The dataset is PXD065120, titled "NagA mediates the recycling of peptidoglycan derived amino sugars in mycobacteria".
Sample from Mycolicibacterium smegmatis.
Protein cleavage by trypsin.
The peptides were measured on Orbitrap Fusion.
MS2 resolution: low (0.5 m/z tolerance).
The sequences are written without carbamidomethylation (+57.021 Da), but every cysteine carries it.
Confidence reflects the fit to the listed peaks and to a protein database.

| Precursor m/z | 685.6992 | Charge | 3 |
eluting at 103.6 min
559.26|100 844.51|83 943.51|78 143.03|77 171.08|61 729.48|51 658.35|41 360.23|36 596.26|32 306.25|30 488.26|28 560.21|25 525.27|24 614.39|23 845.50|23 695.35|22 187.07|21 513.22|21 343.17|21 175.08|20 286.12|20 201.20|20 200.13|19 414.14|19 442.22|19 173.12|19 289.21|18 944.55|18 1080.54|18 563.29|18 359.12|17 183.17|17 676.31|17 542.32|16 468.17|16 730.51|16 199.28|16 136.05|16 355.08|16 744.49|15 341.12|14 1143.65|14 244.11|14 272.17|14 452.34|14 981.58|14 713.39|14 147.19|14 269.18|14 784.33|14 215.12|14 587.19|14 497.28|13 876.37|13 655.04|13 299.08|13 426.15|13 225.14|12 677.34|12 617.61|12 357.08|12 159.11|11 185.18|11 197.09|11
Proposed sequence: AVAGDVTVAQSIVDAVAQANR
Confidence: 99%
Competing matches: -
Elemental formula: C86H147N27O31; Calculated mass: 2054.0756 Da; Precursor error: +0.1 ppm; Share of listed intensity explained: 60%; Cleavages seen: 16 of 20; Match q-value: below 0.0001; Species: Mycolicibacterium smegmatis; Order taken from the database: A1-V2, A3-G4, A9-Q10, S11-I12
Interpreted peaks: a2 143.03; b2 171.08; y1 175.08; y2-NH3 272.17; y2 289.21; b4 299.08; y3-NH3 343.17; y3 360.23; b5 414.14; y4 488.26; b6 513.22; y5 559.26; y5 M+1 560.21; b7-H2O 596.26; b7 614.39; b14-H2O++ 655.04; y6 658.35; b8-H2O 695.35; b8 713.39; y7 729.48; y7 M+1 730.51; b9 or b17++ 784.33; y8 844.51; y8 M+1 845.50; y9 943.51; y9 M+1 944.55; y11 1143.65